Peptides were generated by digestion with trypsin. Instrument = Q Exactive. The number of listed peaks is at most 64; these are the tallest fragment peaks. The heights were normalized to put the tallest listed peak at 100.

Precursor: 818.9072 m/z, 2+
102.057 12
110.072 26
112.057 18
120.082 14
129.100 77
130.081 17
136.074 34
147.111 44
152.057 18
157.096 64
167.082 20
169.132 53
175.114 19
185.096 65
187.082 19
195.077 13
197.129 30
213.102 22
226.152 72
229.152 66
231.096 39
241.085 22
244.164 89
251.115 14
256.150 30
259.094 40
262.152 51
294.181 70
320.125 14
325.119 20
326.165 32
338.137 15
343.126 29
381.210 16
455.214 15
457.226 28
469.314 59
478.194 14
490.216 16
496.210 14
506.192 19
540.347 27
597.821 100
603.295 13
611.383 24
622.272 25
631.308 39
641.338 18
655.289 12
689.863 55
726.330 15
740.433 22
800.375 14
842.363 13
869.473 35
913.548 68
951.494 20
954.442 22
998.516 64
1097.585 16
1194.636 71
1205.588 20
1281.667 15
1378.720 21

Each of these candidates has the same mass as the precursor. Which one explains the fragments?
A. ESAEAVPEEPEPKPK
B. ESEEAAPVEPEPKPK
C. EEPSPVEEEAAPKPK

Option C.

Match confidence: confident, 99%
Assigned peaks: y1 = 147.11 | y2 = 244.16 | y4 = 469.31 | y5 = 540.35 | y6 = 611.38 | y7 = 740.43 | y8 = 869.47 | y9 = 998.52 | y10 = 1097.59 | y11 = 1194.64 | y11^2+ = 597.82 | y12 = 1281.67 | y12^2+ = 641.34 | y13 = 1378.72 | y13^2+ = 689.86 | b2 = 259.09 | y1-H2O = 129.10 | b2-H2O = 241.09 | b3-H2O = 338.14 | a2 = 231.10 | int. PSPV = 381.21 | int. PVEE = 455.21 | int. PVEEEA = 655.29